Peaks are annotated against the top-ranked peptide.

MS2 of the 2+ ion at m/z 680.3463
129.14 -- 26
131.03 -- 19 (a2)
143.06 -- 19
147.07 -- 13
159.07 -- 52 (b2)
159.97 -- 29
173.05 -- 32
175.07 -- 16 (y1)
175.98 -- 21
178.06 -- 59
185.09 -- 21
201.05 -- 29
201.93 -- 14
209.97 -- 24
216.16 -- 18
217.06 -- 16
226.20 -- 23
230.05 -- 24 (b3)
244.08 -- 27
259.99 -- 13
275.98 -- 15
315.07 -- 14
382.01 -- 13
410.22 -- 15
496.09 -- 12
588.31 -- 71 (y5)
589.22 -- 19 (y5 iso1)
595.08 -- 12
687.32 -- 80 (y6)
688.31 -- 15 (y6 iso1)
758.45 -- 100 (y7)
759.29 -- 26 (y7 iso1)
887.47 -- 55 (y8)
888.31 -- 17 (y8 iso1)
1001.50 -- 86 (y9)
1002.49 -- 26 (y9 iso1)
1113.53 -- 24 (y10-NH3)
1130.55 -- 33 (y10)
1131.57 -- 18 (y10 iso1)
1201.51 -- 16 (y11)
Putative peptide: SAAENEAVTQLAR
Probability correct: 0.99
Competing matches: nothing close
Modified residues: none
Formula: C55H94N18O22
Calculated mass: 1358.6790 Da
Matched intensity: 60%
Bonds covered: 8 of 12
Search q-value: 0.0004
Measured neutral mass: 1358.678 Da

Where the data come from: Proteins were cut into peptides with trypsin. Note that fragmentation was by HCD. Fragment tolerance: 0.5 m/z.